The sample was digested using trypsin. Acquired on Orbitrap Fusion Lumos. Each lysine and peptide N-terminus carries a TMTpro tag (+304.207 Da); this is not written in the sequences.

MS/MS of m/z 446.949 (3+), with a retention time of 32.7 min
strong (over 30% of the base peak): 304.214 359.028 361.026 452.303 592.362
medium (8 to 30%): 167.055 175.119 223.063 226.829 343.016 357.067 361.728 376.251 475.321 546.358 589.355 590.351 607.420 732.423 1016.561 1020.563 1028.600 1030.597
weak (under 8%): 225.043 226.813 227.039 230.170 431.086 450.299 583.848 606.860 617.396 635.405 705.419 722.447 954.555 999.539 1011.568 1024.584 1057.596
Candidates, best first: {"AGAIDKR": "45%", "AGALDKR": "45%"}
Marked peaks (top candidate):
175.119 y1+
304.214 y2++
361.728 y3++
376.251 b1+
607.420 y2+
617.396 b4+
705.419 y3-NH3+
722.447 y3+
732.423 b5+